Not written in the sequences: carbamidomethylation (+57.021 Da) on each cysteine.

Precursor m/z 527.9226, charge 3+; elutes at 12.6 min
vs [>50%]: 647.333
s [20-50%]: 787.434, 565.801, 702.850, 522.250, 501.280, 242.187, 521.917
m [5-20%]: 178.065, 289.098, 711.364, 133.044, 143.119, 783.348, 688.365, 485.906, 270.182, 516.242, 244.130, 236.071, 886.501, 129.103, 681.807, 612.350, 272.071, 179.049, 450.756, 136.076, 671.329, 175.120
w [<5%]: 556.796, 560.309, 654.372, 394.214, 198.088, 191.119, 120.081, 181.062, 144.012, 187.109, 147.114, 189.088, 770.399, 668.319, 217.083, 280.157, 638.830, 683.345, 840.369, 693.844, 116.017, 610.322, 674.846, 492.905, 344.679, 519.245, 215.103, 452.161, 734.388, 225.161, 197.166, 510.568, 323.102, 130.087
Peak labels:
- a1, 133.044
- imm(Y), 136.076
- y1, 175.120
- b2-NH3, 272.071
- y4²⁺, 280.157
- b2, 289.098
- y5²⁺, 344.679
- y6²⁺, 394.214
- y7²⁺, 450.756
- b3, 452.161
- y8²⁺, 501.280
- precursor-H2O³⁺, 521.917
- precursor-NH3³⁺, 522.250
- y9-H2O²⁺, 556.796
- y9²⁺, 565.801
- y10²⁺, 647.333
- y5-NH3, 671.329
- y11-NH3²⁺, 702.850
- y11²⁺, 711.364
- y6-NH3, 770.399
Candidates:
1. CQYETLVENNRR (0.99)
Chemical formula: C64H104N22O23S | Calculated mass: 1580.7365 Da | Explained intensity: 54% | Neutral mass: 1580.746 Da

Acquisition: The sample under study is from Sus scrofa domesticus. Sample conditions: strain: IPEC-J2; material: cells; genotype: overexpression of Flag-BIRC6-236aa; treatment: TGEV infection; dose: 1 MOI; time: 12 h after infection; extract: IgG control immunoprecipitate. Peptides were produced with trypsin as the protease. Mass spectrometer: Orbitrap Fusion Lumos. Fragmentation method: HCD.